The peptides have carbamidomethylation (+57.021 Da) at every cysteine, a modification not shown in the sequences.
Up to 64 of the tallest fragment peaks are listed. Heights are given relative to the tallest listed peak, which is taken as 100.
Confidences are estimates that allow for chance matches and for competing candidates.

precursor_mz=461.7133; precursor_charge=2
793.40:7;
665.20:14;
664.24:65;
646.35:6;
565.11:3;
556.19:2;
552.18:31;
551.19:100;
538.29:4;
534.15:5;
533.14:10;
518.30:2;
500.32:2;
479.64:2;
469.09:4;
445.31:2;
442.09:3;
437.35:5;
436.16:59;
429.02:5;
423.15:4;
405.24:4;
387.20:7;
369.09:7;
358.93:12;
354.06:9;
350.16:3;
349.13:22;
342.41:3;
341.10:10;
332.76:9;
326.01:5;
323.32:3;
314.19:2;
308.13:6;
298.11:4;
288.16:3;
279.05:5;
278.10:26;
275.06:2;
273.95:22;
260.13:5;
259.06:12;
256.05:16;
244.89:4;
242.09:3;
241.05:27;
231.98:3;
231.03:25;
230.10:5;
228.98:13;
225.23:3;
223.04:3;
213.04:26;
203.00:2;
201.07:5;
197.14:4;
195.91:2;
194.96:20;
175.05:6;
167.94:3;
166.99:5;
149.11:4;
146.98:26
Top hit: EEIDSAMK 0.99
Theoretical neutral mass: 921.4113 Da; Precursor mass error: +0.8 ppm; Explained intensity: 64%; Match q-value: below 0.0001; Protein's organism: Filifactor alocis; Residues whose order the peaks leave open: none
Explained peaks: 146.98 is y1, 278.10 is y2, 349.13 is y3, 436.16 is y4, 551.19 is y5, 664.24 is y6, 332.76 is y6^2, 793.40 is y7, 259.06 is b2, 533.14 is y5-18, 646.35 is y6-18, 241.05 is b2-18, 354.06 is b3-18, 469.09 is b4-18, 556.19 is b5-18, 231.03 is a2, 350.16 is y3 isotope, 437.35 is y4 isotope, 552.18 is y5 isotope, 665.20 is y6 isotope

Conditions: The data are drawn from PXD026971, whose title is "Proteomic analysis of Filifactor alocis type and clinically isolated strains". Sample organism: Filifactor alocis. Experimental condition: material: cells; medium: fastidious anaerobe agar; time: 3 days; extract: tryptic digest (PreOmics iST). The protease here was trypsin. Instrument = Orbitrap Fusion; fragmentation = HCD. Fragment tolerance: 0.5 m/z.